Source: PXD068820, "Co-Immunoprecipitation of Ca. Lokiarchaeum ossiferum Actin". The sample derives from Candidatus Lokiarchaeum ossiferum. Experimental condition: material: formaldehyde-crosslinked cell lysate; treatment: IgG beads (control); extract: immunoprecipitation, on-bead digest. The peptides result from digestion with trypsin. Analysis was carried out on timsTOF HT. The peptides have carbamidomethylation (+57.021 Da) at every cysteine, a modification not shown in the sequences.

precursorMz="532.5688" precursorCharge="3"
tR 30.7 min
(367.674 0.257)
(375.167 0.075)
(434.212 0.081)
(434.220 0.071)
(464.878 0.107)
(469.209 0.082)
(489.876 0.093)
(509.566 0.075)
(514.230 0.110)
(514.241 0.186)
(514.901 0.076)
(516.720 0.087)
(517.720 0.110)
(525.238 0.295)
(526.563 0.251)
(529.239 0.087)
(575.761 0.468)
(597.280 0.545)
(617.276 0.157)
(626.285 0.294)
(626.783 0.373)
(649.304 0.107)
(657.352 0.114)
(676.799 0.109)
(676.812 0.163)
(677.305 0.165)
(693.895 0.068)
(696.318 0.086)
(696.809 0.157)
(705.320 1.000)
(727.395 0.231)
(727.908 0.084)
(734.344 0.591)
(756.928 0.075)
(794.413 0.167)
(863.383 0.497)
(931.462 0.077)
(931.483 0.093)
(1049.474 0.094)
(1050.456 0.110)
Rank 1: GEGTTTWEHYQMR, probability 0.99
Mass error: +0.7 ppm
Matched intensity: 68%
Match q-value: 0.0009
Protein's organism: Candidatus Lokiarchaeum
Neutral mass: 1594.685 Da
Cleavage: one end was not made by the enzyme
Peak assignments:
y5++ 367.674
y3 434.220
y7-NH3++ 516.720
y7++ 525.238
parent-H2O+++ 526.563
y8++ 575.761
y4 597.280
y9-H2O++ 617.276
y9++ 626.285
y9++ iso1 626.783
y10++ 676.812
y11-H2O++ 696.318
y11-NH3++ 696.809
y11++ 705.320
y5 734.344
y6 863.383
y7 1049.474